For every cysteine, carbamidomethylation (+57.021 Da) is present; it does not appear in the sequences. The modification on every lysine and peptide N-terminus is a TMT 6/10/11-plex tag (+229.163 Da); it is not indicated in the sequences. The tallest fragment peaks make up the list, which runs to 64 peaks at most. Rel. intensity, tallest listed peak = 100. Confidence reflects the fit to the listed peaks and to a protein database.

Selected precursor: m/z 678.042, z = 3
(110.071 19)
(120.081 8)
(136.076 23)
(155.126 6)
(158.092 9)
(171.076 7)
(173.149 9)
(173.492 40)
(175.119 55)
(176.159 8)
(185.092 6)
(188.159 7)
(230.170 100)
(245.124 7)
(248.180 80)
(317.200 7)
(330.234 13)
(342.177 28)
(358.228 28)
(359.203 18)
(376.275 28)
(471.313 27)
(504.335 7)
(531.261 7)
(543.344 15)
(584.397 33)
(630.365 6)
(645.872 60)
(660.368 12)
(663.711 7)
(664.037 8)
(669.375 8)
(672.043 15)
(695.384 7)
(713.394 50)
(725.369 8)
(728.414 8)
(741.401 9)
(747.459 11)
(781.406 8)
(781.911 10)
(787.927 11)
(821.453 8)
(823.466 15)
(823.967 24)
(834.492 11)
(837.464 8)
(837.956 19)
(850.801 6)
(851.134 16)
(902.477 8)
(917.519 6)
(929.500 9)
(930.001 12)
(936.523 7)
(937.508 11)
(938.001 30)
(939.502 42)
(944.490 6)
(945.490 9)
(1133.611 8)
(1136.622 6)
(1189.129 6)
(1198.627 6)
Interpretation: QLIYSTNNRPTGVPSR
Certainty: 0.99
Mods: only the fixed ones | Molecular formula: C85[13C]4H147N26[15N]O27 | Matched intensity: 48% | Measured neutral mass: 2031.104 Da | Stretches of unproven order: T6-R9, P10-G12, P14-S15
Fragment matches: 175.119 [y1], 359.203 [y3], 713.394 [y7], 1198.627 [y11], 781.406 [y14^2], 837.956 [y15^2], 358.228 [b1], 471.313 [b2], 584.397 [b3], 747.459 [b4], 834.492 [b5], 660.368 [b9^2], 787.927 [b12^2], 837.464 [b13^2], 929.500 [b15^2], 158.092 [y1-17], 245.124 [y2-17], 342.177 [y3-17], 695.384 [y7-18], 330.234 [a1], 672.043 [p-18^3], 136.076 [imm. Y], 230.170 [whole tag], 781.911 [y14^2 isotope], 930.001 [b15^2 isotope]

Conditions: Material from Sus scrofa domesticus was analysed. Sample details: strain: Large White; material: myocardial tissue. The peptides result from digestion with trypsin. MS2 spectra: HCD, acquired on Orbitrap Fusion.